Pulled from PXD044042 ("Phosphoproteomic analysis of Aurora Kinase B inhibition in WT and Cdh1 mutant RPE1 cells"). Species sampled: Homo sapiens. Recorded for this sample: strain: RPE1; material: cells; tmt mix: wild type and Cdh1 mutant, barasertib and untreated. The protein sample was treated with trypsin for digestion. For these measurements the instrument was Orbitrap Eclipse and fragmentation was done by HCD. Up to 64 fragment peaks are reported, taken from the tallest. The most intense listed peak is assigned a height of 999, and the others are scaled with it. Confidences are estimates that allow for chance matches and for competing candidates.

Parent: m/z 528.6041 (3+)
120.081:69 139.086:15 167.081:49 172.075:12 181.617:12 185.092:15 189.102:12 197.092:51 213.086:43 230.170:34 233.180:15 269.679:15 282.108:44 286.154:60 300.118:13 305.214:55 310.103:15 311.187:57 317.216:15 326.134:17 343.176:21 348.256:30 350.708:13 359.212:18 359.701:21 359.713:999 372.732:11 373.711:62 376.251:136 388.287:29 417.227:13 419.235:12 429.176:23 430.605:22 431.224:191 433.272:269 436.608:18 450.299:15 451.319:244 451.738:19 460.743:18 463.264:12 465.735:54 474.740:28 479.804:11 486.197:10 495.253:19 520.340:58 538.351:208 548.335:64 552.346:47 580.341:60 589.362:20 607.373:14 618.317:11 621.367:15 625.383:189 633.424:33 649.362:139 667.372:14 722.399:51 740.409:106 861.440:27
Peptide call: (tmtpro)-AGFS(ph)PDSSK(tmtpro) - 99%
Mods: a TMTpro tag on the N-terminus, phosphorylation on S4 and a TMTpro tag on K9
Elemental formula: C54[13C]14H109N12[15N]4O24P
Precursor mass error: +1.0 ppm
Share of listed intensity explained: 46%
Bond coverage: 8 of 8
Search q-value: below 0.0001
Matched peaks: F immonium 120.081, int. PD-CO 185.092, int. PD 213.086, y2++ 269.679, int. PDS-H2O 282.108, int. PDS 300.118, cleaved tag 305.214, a1 348.256, b1 376.251, y5++ 419.235, b2 433.272, y1 451.319, y2-H2O 520.340, y2 538.351, a3 552.346, b3 580.341, y3-H2O 607.373, y3 625.383, b4-H3PO4 649.362, y4-H2O 722.399, y4 740.409, b6-H3PO4 861.440